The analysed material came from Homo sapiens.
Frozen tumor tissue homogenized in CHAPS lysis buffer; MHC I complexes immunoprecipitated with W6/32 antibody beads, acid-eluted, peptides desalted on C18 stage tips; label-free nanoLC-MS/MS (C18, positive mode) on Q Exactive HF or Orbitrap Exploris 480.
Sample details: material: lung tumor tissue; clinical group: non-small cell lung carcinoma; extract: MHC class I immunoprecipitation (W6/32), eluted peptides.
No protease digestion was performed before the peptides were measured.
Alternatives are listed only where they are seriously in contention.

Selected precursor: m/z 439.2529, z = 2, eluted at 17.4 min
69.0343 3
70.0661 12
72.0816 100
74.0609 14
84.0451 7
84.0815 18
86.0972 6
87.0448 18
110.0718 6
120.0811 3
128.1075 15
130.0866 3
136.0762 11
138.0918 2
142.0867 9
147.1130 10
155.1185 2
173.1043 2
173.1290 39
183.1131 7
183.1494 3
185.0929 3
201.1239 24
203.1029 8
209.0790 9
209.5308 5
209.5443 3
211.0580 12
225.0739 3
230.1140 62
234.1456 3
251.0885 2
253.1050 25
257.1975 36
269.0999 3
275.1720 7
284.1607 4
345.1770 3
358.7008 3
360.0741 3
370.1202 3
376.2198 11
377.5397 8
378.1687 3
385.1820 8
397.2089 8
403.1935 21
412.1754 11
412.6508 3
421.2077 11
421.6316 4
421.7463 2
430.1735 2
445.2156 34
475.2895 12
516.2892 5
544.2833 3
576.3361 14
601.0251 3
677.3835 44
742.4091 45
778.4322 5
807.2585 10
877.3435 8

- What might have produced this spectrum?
  VTTTVTGAK
Estimated probability: 0.99
Runners-up: none in contention

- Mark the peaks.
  {"y1": 147.1130, "y3": 275.1720, "y4": 376.2198, "y5": 475.2895, "y6": 576.3361, "y7": 677.3835, "y8": 778.4322, "b2": 201.1239, "y1-NH3": 130.0866, "b2-H2O": 183.1131, "b3-H2O": 284.1607, "a2": 173.1290, "int TGA": 230.1140, "imm(V)": 72.0816, "imm(T)": 74.0609, "imm(K-NH3)": 84.0815}

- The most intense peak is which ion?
  m/z 72.0816 corresponds to imm(V), i.e. the immonium ion of valine.

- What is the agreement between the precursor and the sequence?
  A theoretical m/z of 439.2531 puts the error at -0.5 ppm.

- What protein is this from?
  Perilipin-2 (PLIN2, Q99541), residues 119 to 127.